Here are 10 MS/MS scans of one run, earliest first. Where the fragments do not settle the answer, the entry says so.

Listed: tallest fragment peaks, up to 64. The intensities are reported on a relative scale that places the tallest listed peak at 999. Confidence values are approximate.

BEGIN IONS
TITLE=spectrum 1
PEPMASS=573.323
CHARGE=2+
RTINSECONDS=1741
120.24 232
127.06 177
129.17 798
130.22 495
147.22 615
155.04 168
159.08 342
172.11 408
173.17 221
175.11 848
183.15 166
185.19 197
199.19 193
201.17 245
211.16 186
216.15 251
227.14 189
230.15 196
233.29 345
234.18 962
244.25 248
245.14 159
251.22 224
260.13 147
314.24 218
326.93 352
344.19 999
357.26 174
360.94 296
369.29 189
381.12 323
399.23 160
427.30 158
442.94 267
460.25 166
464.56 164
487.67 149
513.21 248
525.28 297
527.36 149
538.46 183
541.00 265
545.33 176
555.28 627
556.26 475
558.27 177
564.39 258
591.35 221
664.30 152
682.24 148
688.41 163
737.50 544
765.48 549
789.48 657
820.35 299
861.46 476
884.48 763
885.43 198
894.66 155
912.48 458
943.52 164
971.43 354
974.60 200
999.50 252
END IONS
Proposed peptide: GNLNRPIFSK - very high, 99%
Peak identities: y1-H2O 129.17; y1 147.22; b2-NH3 155.04; b2 172.11; y2-H2O 216.15; y2 234.18; b6²⁺ 326.93; y3 381.12; b4 399.23; a5 527.36; b5 555.28; prec-H2O²⁺ 564.39; y5 591.35; b7 765.48; y7 861.46; b8 912.48; y8 974.60; b9 999.50

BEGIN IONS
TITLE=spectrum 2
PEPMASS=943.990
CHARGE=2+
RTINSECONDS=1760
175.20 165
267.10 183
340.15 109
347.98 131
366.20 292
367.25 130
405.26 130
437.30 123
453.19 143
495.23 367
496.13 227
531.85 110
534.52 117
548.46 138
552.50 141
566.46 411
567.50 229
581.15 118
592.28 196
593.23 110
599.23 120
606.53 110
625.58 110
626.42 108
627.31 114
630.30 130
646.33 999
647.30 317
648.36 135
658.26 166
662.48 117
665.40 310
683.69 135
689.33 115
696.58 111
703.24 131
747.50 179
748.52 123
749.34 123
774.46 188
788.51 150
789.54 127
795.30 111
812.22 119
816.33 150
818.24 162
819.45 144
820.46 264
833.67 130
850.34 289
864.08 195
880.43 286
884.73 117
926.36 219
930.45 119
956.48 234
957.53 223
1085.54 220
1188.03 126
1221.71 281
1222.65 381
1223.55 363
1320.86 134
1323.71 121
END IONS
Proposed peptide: LDHEAVHQHTLTVMVR via the M+1 peak - very high, 99%
Peak identities: y1 175.20; b3 366.20; y3 405.26; b4 495.23; b5 566.46; b6 665.40; y12²⁺ 696.58; a7 774.46; b8 930.45; y8 956.48; y10 1221.71; y11 1320.86

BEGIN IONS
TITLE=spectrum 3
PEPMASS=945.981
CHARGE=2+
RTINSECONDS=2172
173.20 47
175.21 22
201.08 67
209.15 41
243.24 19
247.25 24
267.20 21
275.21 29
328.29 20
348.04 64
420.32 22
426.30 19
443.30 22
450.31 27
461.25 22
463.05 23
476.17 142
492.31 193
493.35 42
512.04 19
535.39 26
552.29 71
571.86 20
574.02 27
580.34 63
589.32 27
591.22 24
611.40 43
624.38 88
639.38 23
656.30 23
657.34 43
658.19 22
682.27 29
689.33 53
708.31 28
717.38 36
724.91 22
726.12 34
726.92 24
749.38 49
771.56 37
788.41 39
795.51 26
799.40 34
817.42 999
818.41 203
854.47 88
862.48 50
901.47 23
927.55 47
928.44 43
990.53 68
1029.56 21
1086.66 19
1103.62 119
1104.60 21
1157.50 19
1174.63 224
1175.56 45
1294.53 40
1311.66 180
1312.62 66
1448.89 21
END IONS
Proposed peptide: SLLEHHALQLC[Carbamidomethyl]QQTGR - very high, 99%
Peak identities: a2 173.20; y1 175.21; b2 201.08; y4 461.25; b5 580.34; y5 589.32; a6 689.33; b6 717.38; y12²⁺ 724.91; y6 749.38; b7 788.41; y7 862.48; b8 901.47; y8 990.53; b9 1029.56; y9-NH3 1086.66; y9 1103.62; y9 M+1 1104.60; y10 1174.63; y10 M+1 1175.56; y11 1311.66; y11 M+1 1312.62; y12 1448.89

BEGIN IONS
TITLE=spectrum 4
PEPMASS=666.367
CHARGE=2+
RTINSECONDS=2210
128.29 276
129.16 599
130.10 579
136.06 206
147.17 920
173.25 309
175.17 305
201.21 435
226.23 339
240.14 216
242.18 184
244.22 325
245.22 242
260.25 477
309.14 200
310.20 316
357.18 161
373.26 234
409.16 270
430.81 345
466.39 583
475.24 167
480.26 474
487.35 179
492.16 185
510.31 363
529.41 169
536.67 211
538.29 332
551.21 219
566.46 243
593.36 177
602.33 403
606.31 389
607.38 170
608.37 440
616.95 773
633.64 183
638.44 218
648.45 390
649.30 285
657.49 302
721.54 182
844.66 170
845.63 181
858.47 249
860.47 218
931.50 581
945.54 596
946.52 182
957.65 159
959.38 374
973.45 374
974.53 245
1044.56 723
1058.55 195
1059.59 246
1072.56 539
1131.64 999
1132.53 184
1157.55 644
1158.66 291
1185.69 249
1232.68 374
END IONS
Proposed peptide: no peptide assigned

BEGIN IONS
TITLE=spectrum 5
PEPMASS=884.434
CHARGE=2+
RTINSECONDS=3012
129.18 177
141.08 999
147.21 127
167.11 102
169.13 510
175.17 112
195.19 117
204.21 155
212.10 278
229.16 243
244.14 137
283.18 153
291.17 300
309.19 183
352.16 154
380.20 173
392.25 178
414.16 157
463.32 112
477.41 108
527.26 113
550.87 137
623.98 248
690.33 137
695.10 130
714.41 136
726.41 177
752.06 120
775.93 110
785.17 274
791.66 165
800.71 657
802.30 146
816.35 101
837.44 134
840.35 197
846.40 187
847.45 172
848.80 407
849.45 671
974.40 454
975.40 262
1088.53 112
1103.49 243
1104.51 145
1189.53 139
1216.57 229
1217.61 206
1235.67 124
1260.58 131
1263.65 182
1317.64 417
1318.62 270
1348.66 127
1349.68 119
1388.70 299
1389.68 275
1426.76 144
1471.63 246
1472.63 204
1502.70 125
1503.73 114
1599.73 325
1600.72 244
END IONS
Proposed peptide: APPNATLEHFYLTSGK with a sodium ion in place of a proton (+21.982 Da) (unlocalised) - high, 90%
Peak identities: y1-H2O 129.18; a2 141.08; y1 147.21; b2 169.13; y2 204.21; y3 291.17; a4 352.16; b4 380.20; y4 392.25; b10²⁺ 550.87; y12²⁺ 695.10; y13²⁺ 752.06; y14²⁺ 800.71; b8 816.35; y15²⁺ 848.80; y9 1103.49; y9 M+1 1104.51; y10 1216.57; y10 M+1 1217.61; b11 1263.65; y11 1317.64; y11 M+1 1318.62; a12 1348.66; y12 1388.70; y12 M+1 1389.68; y13 1502.70; y13 M+1 1503.73; y14 1599.73; y14 M+1 1600.72

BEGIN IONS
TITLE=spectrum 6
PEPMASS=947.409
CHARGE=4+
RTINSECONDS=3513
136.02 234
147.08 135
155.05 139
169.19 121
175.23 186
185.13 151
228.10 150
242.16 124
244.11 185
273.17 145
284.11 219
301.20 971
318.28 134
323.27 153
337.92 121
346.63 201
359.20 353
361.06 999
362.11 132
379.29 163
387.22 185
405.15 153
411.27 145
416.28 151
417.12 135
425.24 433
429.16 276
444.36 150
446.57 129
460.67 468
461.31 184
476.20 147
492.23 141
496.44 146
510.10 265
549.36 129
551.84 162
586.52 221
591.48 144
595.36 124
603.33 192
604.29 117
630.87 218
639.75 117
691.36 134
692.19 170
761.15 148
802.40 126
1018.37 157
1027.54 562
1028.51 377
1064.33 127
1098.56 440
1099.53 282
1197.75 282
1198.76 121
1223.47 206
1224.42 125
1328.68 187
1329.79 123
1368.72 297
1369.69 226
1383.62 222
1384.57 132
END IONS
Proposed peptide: YHQPGHEAVTSAVDQLQQEFHC[Carbamidomethyl]C[Carbamidomethyl]GSNNSQDWR via the M+1 peak - moderate, 65% / YHQPGHEAVTSAVDQLQQEFHC[Carbamidomethyl]C[Carbamidomethyl]GSNN[Deamidated]SQDWR - very low, 10% / YHQPGHEAVTSAVDQLQQEFHC[Carbamidomethyl]C[Carbamidomethyl]GSN[Deamidated]NSQDWR - very low, 5%
The extra dalton could be deamidation or an isotope peak.
Peak identities for the first candidate: immonium Y 136.02; y1 175.23; a2 273.17; b2 301.20; y2 361.06; y2 M+1 362.11; b3-H2O 411.27; b7²⁺ 425.24; b3 429.16; b8²⁺ or y7²⁺ 460.67; y3 476.20; b12²⁺ 639.75; y5 691.36; y10 1223.47; y10 M+1 1224.42; y11 1383.62; y11 M+1 1384.57

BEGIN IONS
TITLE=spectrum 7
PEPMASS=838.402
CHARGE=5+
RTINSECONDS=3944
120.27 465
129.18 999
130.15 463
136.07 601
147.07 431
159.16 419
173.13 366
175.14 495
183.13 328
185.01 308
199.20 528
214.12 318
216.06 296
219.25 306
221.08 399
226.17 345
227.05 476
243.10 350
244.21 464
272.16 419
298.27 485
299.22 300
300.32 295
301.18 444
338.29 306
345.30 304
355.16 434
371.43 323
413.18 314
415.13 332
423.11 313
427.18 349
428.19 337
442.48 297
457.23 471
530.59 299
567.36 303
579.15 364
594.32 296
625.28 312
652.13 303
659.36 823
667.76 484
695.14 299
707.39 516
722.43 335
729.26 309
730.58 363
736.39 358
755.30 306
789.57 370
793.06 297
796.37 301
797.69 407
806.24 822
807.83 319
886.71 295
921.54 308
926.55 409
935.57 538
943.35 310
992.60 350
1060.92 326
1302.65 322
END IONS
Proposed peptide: NTVHDQEHIMEHLEGVINKPEAEM[Oxidation]SPQELQLHYFK via the M+1 peak - moderate, 70% / NTVHDQEHIMEHLEGVIN[Deamidated]KPEAEM[Oxidation]SPQELQLHYFK - very low, 15%
Peak identities for the first candidate: immonium F 120.27; y1-H2O 129.18; immonium Y 136.07; y1 147.07; b2 216.06; y3 457.23; b5 567.36; y4 594.32; b11²⁺ 667.76; b6 695.14; y5 707.39; b13²⁺ 793.06; b16²⁺ 935.57; y10 1302.65

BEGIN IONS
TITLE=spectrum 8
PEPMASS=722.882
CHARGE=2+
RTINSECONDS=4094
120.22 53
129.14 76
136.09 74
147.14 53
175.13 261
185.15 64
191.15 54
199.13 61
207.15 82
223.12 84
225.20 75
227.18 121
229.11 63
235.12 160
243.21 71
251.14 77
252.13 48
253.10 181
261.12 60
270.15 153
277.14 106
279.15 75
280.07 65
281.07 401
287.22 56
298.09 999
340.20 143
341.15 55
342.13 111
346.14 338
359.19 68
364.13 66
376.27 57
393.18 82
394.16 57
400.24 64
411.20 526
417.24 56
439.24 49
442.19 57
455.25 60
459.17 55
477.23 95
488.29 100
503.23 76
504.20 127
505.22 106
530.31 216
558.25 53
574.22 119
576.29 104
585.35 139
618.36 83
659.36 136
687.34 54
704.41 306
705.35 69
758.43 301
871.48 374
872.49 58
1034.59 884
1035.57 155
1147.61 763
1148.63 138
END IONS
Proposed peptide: C[Carbamidomethyl]HLYIVEILER - very high, 99%
Peak identities: immonium Y 136.09; y1 175.13; a2 270.15; y2-NH3 287.22; b2 298.09; b3-H2O 393.18; y3-NH3 400.24; b3 411.20; y3 417.24; y4 530.31; b4 574.22; y5 659.36; b5 687.34; y6 758.43; y7 871.48; y7 M+1 872.49; y8 1034.59; y8 M+1 1035.57; y9 1147.61; y9 M+1 1148.63

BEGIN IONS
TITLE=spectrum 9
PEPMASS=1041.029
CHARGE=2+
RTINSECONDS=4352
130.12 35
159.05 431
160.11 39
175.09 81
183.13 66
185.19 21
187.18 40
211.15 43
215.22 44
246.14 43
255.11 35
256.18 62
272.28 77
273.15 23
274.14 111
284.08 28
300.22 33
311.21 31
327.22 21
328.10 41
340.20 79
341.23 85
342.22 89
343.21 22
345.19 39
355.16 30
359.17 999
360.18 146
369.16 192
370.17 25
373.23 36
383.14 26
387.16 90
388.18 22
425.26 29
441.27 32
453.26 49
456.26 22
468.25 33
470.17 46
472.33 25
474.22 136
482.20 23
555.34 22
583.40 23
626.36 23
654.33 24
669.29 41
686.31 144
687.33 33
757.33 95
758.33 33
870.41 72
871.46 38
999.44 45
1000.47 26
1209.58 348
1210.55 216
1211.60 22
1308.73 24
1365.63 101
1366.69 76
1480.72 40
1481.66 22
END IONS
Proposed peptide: ISWLTN[Deamidated]GVPIEIAPDDPSR - high, 90%
Peak identities: immonium W 159.05; y1 175.09; b2-H2O 183.13; y3-H2O 341.23; y3-NH3 342.22; y3 or a3 359.17; b3-H2O 369.16; b3 387.16; b3 M+1 388.18; y4-H2O 456.26; a4 472.33; y4 474.22; b4-H2O 482.20; b5-H2O 583.40; y6-NH3 669.29; y6 686.31; y6 M+1 687.33; y7 757.33; y7 M+1 758.33; y8 870.41; y8 M+1 871.46; y9 999.44; y9 M+1 1000.47; y11 1209.58; y11 M+1 1210.55; b11 1211.60; y12 1308.73; y13 1365.63; y13 M+1 1366.69; y14 1480.72; y14 M+1 1481.66

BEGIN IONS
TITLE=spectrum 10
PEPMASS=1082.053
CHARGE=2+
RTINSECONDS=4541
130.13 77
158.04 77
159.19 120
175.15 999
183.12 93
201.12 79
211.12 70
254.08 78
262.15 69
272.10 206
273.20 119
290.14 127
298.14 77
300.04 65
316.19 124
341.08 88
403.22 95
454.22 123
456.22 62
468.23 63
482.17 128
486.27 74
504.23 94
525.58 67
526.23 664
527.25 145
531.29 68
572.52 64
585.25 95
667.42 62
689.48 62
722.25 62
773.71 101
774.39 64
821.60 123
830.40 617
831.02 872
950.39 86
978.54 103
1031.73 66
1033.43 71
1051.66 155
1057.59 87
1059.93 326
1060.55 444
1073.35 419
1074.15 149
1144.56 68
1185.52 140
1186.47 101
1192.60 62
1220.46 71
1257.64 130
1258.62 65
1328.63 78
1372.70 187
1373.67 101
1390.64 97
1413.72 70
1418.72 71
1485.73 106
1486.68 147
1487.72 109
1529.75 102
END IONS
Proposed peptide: TSTVDLPIENQLLWQIDR with a sodium ion in place of a proton (+21.982 Da); the site is not settled - high, 90%
Peak identities: y1-NH3 158.04; immonium W 159.19; y1 175.15; a3 262.15; b3-H2O or y2-H2O 272.10; b3 or y2 290.14; y3 403.22; b5 526.23; b5 M+1 527.25; y4 531.29; y6 830.40; b9 978.54; y17²⁺ 1031.73; prec-H2O²⁺ 1073.35; y9 1185.52; y9 M+1 1186.47; a11 1192.60; b11 1220.46; a13 1418.72

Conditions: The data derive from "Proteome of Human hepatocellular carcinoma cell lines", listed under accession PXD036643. Biological source: Homo sapiens. Cells lysed in T-PER with sonication, FASP trypsin digestion, high-pH reversed-phase tip fractionation into six fractions; nanoLC C18 80-min gradient on Orbitrap Fusion Lumos, DDA with HCD and ion-trap MS2. Experimental condition: run type: fraction series; strain: HCCLM3; material: cultured cells; health: hepatocellular carcinoma; medium: DMEM with 10% fetal bovine serum; extract: whole-cell lysate tryptic peptides, high-pH reversed-phase fractionated; fraction: 5. Digestion enzyme: trypsin. Tandem mass spectra were obtained by HCD. Fragment m/z values are accurate only to about 0.5.